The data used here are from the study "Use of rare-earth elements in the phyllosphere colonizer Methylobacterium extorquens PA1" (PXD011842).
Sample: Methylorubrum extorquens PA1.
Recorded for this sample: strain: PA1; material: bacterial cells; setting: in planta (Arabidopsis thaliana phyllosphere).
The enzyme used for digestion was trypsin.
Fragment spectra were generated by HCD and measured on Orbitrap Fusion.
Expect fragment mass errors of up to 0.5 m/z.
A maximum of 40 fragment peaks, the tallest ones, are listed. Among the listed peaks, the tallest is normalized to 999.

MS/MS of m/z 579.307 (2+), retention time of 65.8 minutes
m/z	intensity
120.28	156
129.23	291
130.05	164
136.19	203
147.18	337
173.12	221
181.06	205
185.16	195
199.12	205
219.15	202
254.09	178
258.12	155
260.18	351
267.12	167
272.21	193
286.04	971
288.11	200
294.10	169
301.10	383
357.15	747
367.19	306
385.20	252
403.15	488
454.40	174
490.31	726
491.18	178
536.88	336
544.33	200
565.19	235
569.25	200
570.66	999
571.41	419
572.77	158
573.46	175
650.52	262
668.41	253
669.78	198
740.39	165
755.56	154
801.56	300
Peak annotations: 219.15 y2, 258.12 a3, 286.04 b3, 357.15 b4, 385.20 y4-H2O, 403.15 y4, 490.31 y5, 491.18 y5 M+1, 570.66 prec-H2O^2+, 668.41 b7, 801.56 y8
Sequence: ADVAPTISPSLS - confident
Molecular formula: C50H84N12O19 | Calculated monoisotopic mass: 1156.5976 Da | Matched intensity: 44% | Bonds covered: 5 of 11 | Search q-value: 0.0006 | Source protein: histidine kinase (BK022_23990, A0A1S1P137)